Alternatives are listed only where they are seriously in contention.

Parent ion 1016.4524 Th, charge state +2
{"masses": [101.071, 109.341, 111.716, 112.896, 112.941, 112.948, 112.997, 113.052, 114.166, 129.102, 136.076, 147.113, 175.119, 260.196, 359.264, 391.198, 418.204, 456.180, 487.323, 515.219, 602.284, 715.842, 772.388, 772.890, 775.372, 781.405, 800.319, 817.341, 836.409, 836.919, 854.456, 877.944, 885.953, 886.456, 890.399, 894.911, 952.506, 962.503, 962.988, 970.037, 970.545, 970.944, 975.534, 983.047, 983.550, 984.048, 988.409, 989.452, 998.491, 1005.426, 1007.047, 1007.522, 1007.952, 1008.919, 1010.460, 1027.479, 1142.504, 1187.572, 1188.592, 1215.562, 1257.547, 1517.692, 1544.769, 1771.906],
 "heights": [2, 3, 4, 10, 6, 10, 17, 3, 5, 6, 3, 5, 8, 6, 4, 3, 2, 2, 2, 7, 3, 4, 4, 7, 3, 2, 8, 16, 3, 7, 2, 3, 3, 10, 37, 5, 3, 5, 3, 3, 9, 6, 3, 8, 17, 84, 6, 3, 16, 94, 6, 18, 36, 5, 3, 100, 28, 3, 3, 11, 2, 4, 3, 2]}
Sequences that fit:
* NERDFLDDPIPPC[Carbamidomethyl]GAC[Carbamidomethyl]R (prob. 0.90)
Modified residues: carbamidomethylation on C13 and carbamidomethylation on C16; Molecular formula: C84H130N26O29S2; Precursor mass error: -1.8 ppm; Matched intensity: 46%; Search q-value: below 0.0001
Assignments: 175.12 y1 | 515.22 b4 | 775.37 b6 | 800.32 y7-NH3 | 817.34 y7 | 890.40 b7 | 894.91 y15(2+) | 1005.43 b8 | 1010.46 y9-NH3 | 1027.48 y9 | 1142.50 y10 | 1187.57 a10 | 1215.56 b10 | 1517.69 y13

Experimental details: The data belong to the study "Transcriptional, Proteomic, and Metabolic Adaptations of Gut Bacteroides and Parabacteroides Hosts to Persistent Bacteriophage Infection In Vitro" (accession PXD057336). Enzymatic digestion was performed using trypsin. Fragment spectra were generated by HCD and measured on Orbitrap Exploris 480.